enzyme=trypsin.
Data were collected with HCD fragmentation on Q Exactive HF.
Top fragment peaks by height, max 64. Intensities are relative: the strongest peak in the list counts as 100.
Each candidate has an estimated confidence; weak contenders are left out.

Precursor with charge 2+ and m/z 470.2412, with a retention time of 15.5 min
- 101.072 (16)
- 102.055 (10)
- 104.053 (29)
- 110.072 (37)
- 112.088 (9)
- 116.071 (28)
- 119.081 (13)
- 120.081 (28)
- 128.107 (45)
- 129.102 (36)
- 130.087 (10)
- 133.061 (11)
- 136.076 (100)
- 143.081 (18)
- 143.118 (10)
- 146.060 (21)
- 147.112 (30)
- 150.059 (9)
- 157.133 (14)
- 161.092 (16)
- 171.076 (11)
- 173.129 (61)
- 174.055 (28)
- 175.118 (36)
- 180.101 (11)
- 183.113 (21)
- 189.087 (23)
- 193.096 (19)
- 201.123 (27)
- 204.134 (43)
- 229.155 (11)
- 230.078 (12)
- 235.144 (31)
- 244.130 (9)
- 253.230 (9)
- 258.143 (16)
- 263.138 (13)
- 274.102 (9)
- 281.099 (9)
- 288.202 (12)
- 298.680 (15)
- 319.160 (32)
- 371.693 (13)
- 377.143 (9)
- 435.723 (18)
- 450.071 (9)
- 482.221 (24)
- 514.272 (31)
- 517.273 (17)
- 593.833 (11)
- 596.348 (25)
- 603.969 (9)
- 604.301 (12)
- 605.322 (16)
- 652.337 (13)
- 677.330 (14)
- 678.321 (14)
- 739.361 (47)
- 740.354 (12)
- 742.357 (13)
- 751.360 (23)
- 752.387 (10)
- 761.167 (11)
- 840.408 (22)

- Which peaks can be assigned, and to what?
  y1 +K: 147.112
y2 +G: 204.134
y3 +D: 319.160
y4 +Y: 482.221
y7 +SGI: 739.361
y8 +T: 840.408
b2 +VT: 201.123
y1-H2O: 129.102
y1-NH3: 130.087
b2-H2O: 183.113
a2: 173.129
int(SGI): 258.143
Imm-Y: 136.076

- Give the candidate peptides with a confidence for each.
  VTSGIYDGK [very strong]

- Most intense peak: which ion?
  At m/z 136.076: Imm-Y, corresponding to the immonium ion of tyrosine.

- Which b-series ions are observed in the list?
  b2.